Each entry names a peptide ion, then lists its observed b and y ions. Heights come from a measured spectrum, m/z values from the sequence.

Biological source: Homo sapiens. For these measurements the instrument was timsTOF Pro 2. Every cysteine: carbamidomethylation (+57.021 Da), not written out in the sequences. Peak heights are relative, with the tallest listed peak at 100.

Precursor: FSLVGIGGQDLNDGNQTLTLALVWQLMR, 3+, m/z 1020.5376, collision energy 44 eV
306.159	75	y2
547.302	45	y4
733.381	100	y5
832.450	100	y6
1016.571	18	y8
1129.655	75	y9
1201.621	80	b12
1230.703	42	y10

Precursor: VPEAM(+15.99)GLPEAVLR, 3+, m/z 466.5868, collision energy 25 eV
458.309	37	y4
544.244	100	b5
601.316	33	y11++
684.404	16	y6

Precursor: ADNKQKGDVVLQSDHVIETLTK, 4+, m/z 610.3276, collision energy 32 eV
248.160	73	y2
361.245	100	y3
429.209	95	b4
470.777	49	y8++
557.268	42	b5
571.806	75	y10++
635.836	22	y11++
704.419	80	y6
742.384	46	b7
803.487	22	y7
940.546	63	y8
941.518	17	y17++
956.480	68	b9
1055.548	49	b10
1142.605	17	y10

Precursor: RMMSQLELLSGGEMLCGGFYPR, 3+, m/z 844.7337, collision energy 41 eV
272.172	100	y2
320.166	43	y5++
419.189	12	b3
428.692	62	y7++
435.235	65	y3
438.707	26	b7++
495.249	49	b8++
506.221	43	b4
550.754	25	y9++
551.791	72	b9++
582.303	90	y4
595.307	99	b10++
623.818	25	b11++
634.280	52	b5
639.325	78	y5
652.328	23	b12++
696.346	93	y6
716.850	51	b13++
747.364	44	b6
782.370	11	b14++
856.377	58	y7
876.407	76	b7
969.461	46	y8
989.491	54	b8
1100.502	42	y9
1102.575	64	b9
1189.607	10	b10
1229.544	21	y10
1246.628	67	b11
1286.566	23	y11
1303.650	11	b12
1343.587	42	y12
1430.619	9	y13
1432.692	23	b13
1563.733	28	b14
1656.787	10	y15

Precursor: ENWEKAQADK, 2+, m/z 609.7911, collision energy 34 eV
430.172	87	b3
559.215	100	b4
758.347	60	b6
886.405	80	b7
975.489	69	y8
1089.532	53	y9

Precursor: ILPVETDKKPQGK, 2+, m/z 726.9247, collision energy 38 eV
332.193	33	y3
429.246	14	y4
557.341	80	y5
685.436	76	y6
800.462	14	y7
1030.553	13	y9
1129.621	58	y10
1226.674	100	y11

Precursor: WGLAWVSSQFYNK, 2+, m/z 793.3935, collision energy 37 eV
244.108	15	b2
357.192	19	b3
428.229	54	b4
699.346	36	y5
713.377	76	b6
786.378	74	y6
800.409	71	b7
873.410	100	y7
972.479	73	y8
1158.558	62	y9
1229.595	29	y10
1342.679	25	y11
1399.700	51	y12

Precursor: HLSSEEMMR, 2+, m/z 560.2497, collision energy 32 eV
251.150	17	b2
437.200	15	y3
554.257	13	b5
566.242	23	y4
683.299	13	b6
695.285	51	y5
782.317	23	y6
814.340	6	b7
869.349	100	y7
982.433	51	y8

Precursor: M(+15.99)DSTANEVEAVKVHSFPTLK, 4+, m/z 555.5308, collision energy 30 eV
361.245	27	y3
451.149	15	b4
578.348	56	y10++
613.866	16	y11++
765.272	100	b7
829.457	12	y7
928.525	12	y8

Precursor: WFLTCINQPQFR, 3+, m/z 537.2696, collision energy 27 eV
334.155	20	b2
450.246	40	y3
531.761	41	y8++
547.299	100	y4
548.287	36	b4
675.357	28	y5
708.317	31	b5
712.361	9	y11++
789.400	72	y6

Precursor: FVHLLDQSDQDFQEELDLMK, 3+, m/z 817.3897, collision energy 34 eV
278.153	51	y2
391.237	37	y3
470.748	45	b8++
497.287	26	b4
503.250	53	y8++
506.264	100	y4
528.261	29	b9++
576.784	92	y9++
592.291	43	b10++
610.371	72	b5
619.348	27	y5
649.804	91	b11++
698.327	10	y11++
723.338	29	b12++
725.398	27	b6
748.391	35	y6
787.368	10	b13++
853.457	36	b7
877.434	68	y7
916.410	49	b15++
940.489	49	b8
1005.492	64	y8
1055.516	62	b9
1152.528	33	b19++
1152.561	54	y9
1183.574	21	b10
1267.588	12	y10
1298.601	63	b11
1445.670	10	b12

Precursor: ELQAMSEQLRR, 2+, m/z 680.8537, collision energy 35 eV
371.193	100	b3
442.230	56	b4
444.304	68	y3
573.270	10	b5
701.405	27	y5
788.437	39	y6
919.478	9	y7
1186.589	11	b10

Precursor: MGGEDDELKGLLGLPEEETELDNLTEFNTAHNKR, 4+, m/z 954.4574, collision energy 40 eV
277.662	12	y4++
375.133	23	b4
488.208	72	b9++
516.719	100	b10++
554.316	11	y4
558.781	44	y9++
573.261	30	b11++
605.187	11	b6
609.305	30	y10++
629.803	37	b12++
658.314	83	b13++
714.856	42	b14++
726.401	23	y6
780.382	23	y13++
827.903	67	b16++
836.924	47	y14++
847.314	23	b8
901.445	33	y15++
951.969	63	y16++
956.946	13	b18++
975.409	10	b9
1016.490	44	y17++
1071.991	27	b20++
1081.011	59	y18++
1145.514	11	b11
1145.533	27	y19++
1186.047	10	b22++
1194.059	95	y20++
1243.068	43	b23++
1250.601	24	y21++
1258.598	15	b12
1279.112	39	y22++
1315.620	25	b13
1392.196	13	y24++
1428.704	52	b14

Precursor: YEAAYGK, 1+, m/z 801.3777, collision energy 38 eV
364.150	19	b3
367.198	100	y3
435.187	24	b4
509.272	57	y5
598.251	81	b5